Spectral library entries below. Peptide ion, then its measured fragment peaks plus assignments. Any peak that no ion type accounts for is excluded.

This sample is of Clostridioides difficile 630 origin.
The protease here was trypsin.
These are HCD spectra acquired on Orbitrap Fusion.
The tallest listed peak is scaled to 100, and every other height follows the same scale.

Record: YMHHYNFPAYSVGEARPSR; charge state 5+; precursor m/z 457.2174
169.098	7	int PA
175.118	28	y1
251.102	8	int YS
267.117	9	a2
275.125	13	int HH
293.675	71	y5^2
342.177	11	y3-NH3
358.201	18	y6^2
359.204	37	y3
378.197	8	y7-NH3^2
386.706	100	y7^2
423.673	27	b6^2
432.174	11	b3
436.243	44	y8^2
470.754	8	y9-H2O^2
479.757	94	y9^2
497.206	27	b7^2
498.273	7	y4-NH3
541.231	10	a4
545.736	7	b8^2
552.289	10	y10-H2O^2
552.781	8	y10-NH3^2
561.289	19	y10^2
569.228	10	b4
569.316	20	y5-NH3
732.296	13	b5
755.382	39	y7-NH3
846.341	20	b6
993.399	39	b7
Confidence: high